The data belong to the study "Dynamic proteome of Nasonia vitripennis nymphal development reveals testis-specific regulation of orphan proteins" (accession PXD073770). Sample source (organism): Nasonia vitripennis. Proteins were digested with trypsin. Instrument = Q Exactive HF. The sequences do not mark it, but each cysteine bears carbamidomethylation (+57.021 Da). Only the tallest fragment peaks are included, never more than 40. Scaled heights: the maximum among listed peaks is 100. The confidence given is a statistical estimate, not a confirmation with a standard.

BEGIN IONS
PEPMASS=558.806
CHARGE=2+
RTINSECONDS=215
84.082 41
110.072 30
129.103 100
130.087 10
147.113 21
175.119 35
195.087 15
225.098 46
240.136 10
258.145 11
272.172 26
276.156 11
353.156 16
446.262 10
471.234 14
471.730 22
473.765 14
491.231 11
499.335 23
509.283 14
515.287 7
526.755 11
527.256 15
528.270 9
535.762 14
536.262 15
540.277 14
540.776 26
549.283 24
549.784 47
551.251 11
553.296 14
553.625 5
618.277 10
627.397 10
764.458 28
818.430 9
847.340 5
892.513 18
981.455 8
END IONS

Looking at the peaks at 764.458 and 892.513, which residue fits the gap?
Here the gap is 128.055, a match for glutamine (Q) with its residue mass of 128.059.

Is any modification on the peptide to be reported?
None to report.

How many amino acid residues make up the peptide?
9 amino acid residues.

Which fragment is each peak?
84.082,immonium K-NH3
110.072,immonium H
175.119,y1+
225.098,b2+
353.156,b3+
499.335,y4+
515.287,y8++
618.277,b5+
627.397,y5+
764.458,y6+
892.513,y7+

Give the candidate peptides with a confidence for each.
SHQHQPVKR
Certainty: 0.99
Alternative assignments: n/a

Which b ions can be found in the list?
b2, b3 and b5.

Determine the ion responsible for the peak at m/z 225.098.
Assignment for m/z 225.098: b2+, i.e. the first 2 residues (SH), charge 1+.

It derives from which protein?
Uncharacterized protein (A0A7M7IPD2), residues 2799 to 2807; it is shared, with other genes numbering 8.

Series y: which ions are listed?
y1, y4, y5, y6, y7 and y8.